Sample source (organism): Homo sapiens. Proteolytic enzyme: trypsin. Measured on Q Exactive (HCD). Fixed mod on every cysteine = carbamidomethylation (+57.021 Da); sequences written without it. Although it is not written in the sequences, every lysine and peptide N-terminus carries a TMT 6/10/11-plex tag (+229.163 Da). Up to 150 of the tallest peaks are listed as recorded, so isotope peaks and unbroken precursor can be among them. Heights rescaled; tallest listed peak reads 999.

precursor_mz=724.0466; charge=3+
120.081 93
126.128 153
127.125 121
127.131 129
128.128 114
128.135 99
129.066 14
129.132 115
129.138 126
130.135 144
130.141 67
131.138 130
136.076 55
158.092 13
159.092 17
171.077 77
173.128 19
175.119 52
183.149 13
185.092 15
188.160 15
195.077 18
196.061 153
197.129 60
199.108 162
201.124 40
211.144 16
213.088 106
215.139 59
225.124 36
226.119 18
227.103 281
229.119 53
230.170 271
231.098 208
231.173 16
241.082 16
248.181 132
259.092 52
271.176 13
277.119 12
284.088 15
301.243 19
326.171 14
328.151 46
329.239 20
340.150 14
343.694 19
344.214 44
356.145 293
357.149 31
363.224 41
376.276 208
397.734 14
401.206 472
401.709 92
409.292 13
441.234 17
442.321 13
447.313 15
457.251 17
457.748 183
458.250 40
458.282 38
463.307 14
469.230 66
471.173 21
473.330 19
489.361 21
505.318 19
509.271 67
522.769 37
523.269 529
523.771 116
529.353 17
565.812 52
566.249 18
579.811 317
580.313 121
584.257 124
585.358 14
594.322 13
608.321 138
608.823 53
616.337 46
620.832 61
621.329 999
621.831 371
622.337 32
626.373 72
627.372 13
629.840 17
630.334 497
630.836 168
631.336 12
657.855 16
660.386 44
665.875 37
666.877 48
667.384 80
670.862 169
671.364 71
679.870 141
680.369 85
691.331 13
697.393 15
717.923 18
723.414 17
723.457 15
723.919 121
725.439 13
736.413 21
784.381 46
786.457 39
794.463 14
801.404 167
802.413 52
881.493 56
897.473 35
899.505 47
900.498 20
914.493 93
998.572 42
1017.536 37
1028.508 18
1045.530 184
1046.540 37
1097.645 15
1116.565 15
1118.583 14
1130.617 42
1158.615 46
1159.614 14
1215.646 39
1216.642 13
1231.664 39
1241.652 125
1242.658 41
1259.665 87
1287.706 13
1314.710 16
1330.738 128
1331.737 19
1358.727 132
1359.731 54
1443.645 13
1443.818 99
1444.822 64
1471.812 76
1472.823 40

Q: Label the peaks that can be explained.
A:
  231.098 y2 +DP
  343.694 b4 2+
  801.404 b5 +D
  401.206 b5 2+
  914.493 b6 +I
  457.748 b6 2+
  1045.530 b7 +M
  523.269 b7 2+
  1158.615 b8 +I
  579.811 b8 2+
  1259.665 b9 +T
  630.334 b9 2+
  1358.727 b10 +V
  679.870 b10 2+
  1471.812 b11 +I
  736.413 b11 2+
  213.088 y2-H2O
  326.171 y3-H2O
  584.257 y5-H2O
  784.381 b5-NH3
  1028.508 b7-NH3
  1241.652 b9-H2O
  621.329 b9-H2O 2+
  670.862 b10-H2O 2+
  1017.536 a7
  1130.617 a8
  1231.664 a9
  1330.738 a10
  1443.818 a11
  173.128 internal TV-CO
  183.149 internal IP-CO
  197.129 internal IT-H2O
  199.108 internal PE-CO
  201.124 internal TV
  211.144 internal IP
  215.139 internal IT
  227.103 internal PE
  229.119 internal DI
  241.082 internal EE-H2O
  259.092 internal EE
  356.145 internal PEE
  469.230 internal IPEE
  230.170 intact tag
  126.128 reporter ion
  127.125 reporter ion
  127.131 reporter ion
  128.128 reporter ion
  128.135 reporter ion
  129.132 reporter ion
  129.138 reporter ion
  130.135 reporter ion
  130.141 reporter ion
  131.138 reporter ion
  231.173 intact tag M+1
  357.149 internal PEE M+1
  401.709 b5 2+ M+1
  458.250 b6 2+ M+1
  523.771 b7 2+ M+1
  580.313 b8 2+ M+1
  621.831 b9-H2O 2+ M+1
  622.337 b9-H2O 2+ M+2
  630.836 b9 2+ M+1
  631.336 b9 2+ M+2
  671.364 b10-H2O 2+ M+1
  680.369 b10 2+ M+1
  802.413 b5 M+1
  1046.540 b7 M+1
  1159.614 b8 M+1
  1242.658 b9-H2O M+1
  1331.737 a10 M+1
  1359.731 b10 M+1
  1444.822 a11 M+1
  1472.823 b11 M+1

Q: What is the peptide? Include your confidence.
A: RGNEDIMITVIPEEIDP
Certainty: confident, 99%

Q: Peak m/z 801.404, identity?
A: That's b5 at m/z 801.404, in other words the first 5 residues (RGNED), charge 1+.

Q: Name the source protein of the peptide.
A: Serine protease HTRA1 (HTRA1, Q92743), residues 464 to 480.